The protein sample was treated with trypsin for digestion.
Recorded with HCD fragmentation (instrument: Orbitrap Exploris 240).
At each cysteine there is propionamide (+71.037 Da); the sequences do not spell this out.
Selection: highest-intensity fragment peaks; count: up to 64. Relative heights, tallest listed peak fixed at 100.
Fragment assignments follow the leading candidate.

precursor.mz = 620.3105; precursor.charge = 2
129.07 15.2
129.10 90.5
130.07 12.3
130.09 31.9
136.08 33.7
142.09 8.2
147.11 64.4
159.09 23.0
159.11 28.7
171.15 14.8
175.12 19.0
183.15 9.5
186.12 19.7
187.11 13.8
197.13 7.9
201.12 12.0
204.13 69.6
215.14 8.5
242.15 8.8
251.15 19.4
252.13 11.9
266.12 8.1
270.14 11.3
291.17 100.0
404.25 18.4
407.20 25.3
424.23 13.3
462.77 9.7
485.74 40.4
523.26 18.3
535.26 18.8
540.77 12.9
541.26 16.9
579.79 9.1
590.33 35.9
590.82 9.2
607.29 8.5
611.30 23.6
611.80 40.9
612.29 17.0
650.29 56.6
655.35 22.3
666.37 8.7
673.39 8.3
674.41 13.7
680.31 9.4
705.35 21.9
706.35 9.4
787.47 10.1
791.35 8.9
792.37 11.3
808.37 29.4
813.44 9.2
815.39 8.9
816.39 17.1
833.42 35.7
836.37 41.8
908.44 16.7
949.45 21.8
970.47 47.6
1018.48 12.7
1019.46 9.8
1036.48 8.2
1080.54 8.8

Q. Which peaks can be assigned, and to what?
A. 147.11 y1 +K | 204.13 y2 +G | 291.17 y3 +S | 404.25 y4 +L | 590.33 y5 +W | 705.35 y6 +D | 833.42 y7 +Q | 970.47 y8 +H | 485.74 y8++ | 142.09 b1 +(fo)-I | 270.14 b2 +Q | 407.20 b3 +H | 535.26 b4 +Q | 650.29 b5 +D | 836.37 b6 +W | 949.45 b7 +L | 1036.48 b8 +S | 129.10 y1-H2O | 130.09 y1-NH3 | 186.12 y2-H2O | 187.11 y2-NH3 | 816.39 y7-NH3 | 540.77 y9-H2O++ | 541.26 y9-NH3++ | 252.13 b2-H2O | 1018.48 b8-H2O | 1019.46 b8-NH3 | 242.15 a2 | 808.37 a6 | 611.30 precursor-H2O++ | 611.80 precursor-NH3++ | 201.12 int. LS | 266.12 int. QH | 159.09 Imm-W

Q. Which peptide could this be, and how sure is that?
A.
1. (fo)-IQHQDWLSGK - 0.85
2. none of these - 0.15

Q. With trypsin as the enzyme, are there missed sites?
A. Zero missed sites.

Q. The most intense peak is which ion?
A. The ion y3 gives the peak at m/z 291.17; it corresponds to the last 3 residues (SGK), charge 1+.

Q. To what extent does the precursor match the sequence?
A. Error +1.7 ppm vs. calculated m/z 620.3095.

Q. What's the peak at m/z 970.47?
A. The annotation at m/z 970.47 is y8, which stands for the last 8 residues (HQDWLSGK), charge 1+.